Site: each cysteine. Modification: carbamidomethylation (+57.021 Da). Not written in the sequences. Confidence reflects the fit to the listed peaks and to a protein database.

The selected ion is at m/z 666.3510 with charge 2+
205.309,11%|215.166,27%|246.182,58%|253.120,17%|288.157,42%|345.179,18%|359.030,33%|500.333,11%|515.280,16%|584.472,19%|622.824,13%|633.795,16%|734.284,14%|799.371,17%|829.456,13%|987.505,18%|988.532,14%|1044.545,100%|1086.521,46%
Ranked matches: {"SK(+72.02)GSAGTRPGDVK": "90%"}
Theoretical neutral mass: 1330.6841 Da; Error: +2.5 ppm; Explained intensity: 58%; Cleavages seen: 5 of 12; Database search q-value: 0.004; From protein: Zinc finger and BTB domain-containing protein 4 (ZBTB4, Q9P1Z0); Neutral mass: 1330.687 Da; Termini: one end was not made by the enzyme
Identified fragments: y11 = 1044.545, y2 = 246.182, b11 = 1086.521, b2 = 288.157, b3 = 345.179, y5 = 515.280, y8 = 829.456

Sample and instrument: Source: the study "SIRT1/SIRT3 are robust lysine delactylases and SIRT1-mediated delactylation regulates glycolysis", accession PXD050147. In terms of species, the sample is from Homo sapiens. Recorded for this sample: strain: HepG2; material: cells; health: hepatoblastoma; genotype: SIRT1 knockout; extract: lysine lactylation peptide enrichment (pan anti-Kla). Digest: trypsin. Fragmentation by HCD; spectra measured on Q Exactive HF.